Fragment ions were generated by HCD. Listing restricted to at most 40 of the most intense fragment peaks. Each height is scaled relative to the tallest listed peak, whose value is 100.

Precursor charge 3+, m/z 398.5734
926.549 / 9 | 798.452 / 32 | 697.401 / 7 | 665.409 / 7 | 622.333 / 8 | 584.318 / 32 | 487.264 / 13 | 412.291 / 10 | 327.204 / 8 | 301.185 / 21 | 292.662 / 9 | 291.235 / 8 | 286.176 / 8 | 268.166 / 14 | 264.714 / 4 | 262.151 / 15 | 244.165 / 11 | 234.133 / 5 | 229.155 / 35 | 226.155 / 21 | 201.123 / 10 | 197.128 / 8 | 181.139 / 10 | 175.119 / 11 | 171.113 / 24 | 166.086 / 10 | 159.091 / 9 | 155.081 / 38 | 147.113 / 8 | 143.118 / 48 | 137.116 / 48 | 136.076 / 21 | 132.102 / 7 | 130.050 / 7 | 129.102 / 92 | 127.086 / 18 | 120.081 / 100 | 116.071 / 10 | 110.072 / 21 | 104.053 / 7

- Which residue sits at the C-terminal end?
  Residue: lysine (K).

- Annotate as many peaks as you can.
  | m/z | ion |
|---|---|
| 129.102 | y1-H2O |
| 143.118 | a2 |
| 147.113 | y1 |
| 159.091 | imm. W |
| 171.113 | b2 |
| 226.155 | y2-H2O |
| 244.165 | y2 |
| 268.166 | b3 |
| 292.662 | y5²⁺ |
| 301.185 | y3 |
| 327.204 | int. PKT |
| 487.264 | y4 |
| 584.318 | y5 |
| 697.401 | y6 |
| 798.452 | y7 |
| 926.549 | y8 |

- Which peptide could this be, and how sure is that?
  VAPKTLPWGPK
Chance of being right: 99%

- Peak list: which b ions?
  b2 and b3.

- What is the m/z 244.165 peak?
  Assignment for m/z 244.165: y2, i.e. the last 2 residues (PK), charge 1+.

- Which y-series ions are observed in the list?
  y1, y2, y3, y4, y5, y6, y7 and y8.

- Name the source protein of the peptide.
  Vigilin (HDLBP, Q00341), residues 1257 to 1267.